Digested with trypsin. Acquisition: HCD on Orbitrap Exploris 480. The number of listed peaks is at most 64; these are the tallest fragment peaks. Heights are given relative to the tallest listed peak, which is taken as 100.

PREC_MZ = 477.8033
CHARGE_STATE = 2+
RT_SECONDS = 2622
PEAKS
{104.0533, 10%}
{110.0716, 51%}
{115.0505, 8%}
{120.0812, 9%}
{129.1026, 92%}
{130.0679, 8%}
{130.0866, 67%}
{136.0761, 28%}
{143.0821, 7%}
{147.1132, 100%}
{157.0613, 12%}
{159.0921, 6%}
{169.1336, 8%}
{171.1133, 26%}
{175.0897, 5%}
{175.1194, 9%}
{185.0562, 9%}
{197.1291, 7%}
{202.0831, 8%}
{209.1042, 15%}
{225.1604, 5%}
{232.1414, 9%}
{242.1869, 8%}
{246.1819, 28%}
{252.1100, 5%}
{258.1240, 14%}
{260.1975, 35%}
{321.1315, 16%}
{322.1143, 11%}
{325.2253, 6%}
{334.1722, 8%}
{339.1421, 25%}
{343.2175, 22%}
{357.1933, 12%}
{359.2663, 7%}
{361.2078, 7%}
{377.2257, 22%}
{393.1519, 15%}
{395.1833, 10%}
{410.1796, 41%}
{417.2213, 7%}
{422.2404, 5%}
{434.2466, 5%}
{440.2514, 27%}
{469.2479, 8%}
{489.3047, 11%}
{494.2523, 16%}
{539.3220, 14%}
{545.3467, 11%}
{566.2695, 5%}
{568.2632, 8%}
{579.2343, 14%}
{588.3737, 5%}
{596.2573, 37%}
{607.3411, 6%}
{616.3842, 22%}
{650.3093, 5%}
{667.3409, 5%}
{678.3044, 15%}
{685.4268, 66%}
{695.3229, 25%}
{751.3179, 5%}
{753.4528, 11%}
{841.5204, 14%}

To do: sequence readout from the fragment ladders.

The neutral mass is 953.592 Da for the 2+ precursor at m/z 477.8033.

y ions in order from the C-terminus, measured from water plus a proton (19.018):
y1 147.1132: +128.0954 = K
y2 246.1819: +99.0687 = V
y3 361.2078: +115.0259 = D
y4 489.3047: +128.0969 = K
y5 588.3737: +99.0690 = V
y6 685.4268: +97.0531 = P
y? 841.5204: +156.0936 = a gap (could be R, or G + V, in either order)
Whole peptide (MH+) minus the last y ion: 113.08 = L/I

That gives L[156.0936 Da]PVKDVK; these steps do not settle the rest. Read L as L or I.

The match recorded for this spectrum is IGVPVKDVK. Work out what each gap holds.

Gap 156.0936 -> GV (156.090)
The whole peptide comes to 953.591 Da, against 953.592 measured.

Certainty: 99%
Matched peaks:
  129.10 y(1)-H2O
  130.09 y(1)-NH3
  147.11 y(1)
  171.11 b(2)
  242.19 a(3)
  246.18 y(2)
  325.23 int PVK
  343.22 y(6)++
  361.21 y(3)
  440.25 int PVKD
  489.30 y(4)
  539.32 int PVKDV
  588.37 y(5)
  685.43 y(6)
  841.52 y(8)